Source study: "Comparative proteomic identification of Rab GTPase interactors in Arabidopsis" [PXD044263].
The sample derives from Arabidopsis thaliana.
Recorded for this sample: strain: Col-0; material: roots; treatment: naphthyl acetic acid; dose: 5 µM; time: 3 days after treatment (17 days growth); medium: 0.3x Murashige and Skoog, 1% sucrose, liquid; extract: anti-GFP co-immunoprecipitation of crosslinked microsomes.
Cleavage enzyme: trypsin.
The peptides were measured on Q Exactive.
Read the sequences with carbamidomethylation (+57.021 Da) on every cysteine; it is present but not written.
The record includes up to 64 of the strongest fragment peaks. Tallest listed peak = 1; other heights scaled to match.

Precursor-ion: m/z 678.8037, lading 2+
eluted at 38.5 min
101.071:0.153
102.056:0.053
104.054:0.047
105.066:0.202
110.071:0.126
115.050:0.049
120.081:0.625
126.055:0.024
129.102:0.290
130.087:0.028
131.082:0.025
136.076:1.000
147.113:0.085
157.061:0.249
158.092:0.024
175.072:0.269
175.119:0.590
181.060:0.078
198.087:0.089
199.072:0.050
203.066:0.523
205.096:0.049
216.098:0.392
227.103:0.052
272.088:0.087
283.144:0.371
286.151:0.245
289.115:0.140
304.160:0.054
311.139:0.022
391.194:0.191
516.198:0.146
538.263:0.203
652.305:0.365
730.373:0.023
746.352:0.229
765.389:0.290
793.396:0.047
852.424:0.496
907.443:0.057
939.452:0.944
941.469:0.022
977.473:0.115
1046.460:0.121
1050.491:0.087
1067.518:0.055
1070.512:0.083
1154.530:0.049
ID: SDSQSSLNFSER
How sure: firm
Modifications: none
Explained intensity: 61%
Bonds covered: 10 of 11
Order taken from the database: S1-D2
Peak labels: 939.452 y8; 120.081 imm(F); 175.119 y1; 203.066 b2; 852.424 y7; 216.098 internal SQ; 652.305 y5; 765.389 y6; 175.072 a2; 286.151 y2-H2O; 538.263 y4; 391.194 y3; 101.071 imm(Q); 198.087 internal SQ-H2O; 272.088 b3-H2O; 1050.491 y9-NH3; 1067.518 y9; 304.160 y2; 102.056 imm(E); 1154.530 y10; 158.092 y1-NH3